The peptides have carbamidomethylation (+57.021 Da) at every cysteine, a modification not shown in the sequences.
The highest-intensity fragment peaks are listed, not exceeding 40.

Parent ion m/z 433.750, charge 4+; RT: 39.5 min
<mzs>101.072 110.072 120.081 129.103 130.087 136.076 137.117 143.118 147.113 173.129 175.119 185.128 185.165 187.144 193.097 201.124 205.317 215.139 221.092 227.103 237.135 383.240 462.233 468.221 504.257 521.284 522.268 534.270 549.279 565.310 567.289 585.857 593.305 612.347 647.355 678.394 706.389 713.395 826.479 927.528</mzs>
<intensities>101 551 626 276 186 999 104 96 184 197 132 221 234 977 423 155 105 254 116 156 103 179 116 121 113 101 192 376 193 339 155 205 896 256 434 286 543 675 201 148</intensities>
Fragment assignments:
147.113 → y1
383.240 → y3
612.347 → y5
713.395 → y6
826.479 → y7
927.528 → y8
522.268 → b4
593.305 → b5
706.389 → b6
129.103 → y1-H2O
130.087 → y1-NH3
504.257 → b4-H2O
565.310 → a5
678.394 → a6
173.129 → internal VT-CO
185.128 → internal AL
187.144 → internal TL-CO
201.124 → internal VT
215.139 → internal TL
237.135 → internal HV
468.221 → internal TTQH
101.072 → imm(Q)
110.072 → imm(H)
136.076 → imm(Y)
Proposed peptide: TRYTALVTLTTQHVK
ID confidence: 99%
Share of listed intensity explained: 70%
Protein: Microtubule-actin cross-linking factor 1, isoforms 1/2/3/4/5 (MACF1, Q9UPN3)

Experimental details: The sample derives from Homo sapiens. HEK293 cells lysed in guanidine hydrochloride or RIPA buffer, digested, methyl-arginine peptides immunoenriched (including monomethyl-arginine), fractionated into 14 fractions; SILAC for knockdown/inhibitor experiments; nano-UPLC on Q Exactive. The sample: strain: HEK293; material: cells; method: SILAC labelling; fraction: 14. The proteins had been digested by trypsin. MS/MS fragmentation: HCD.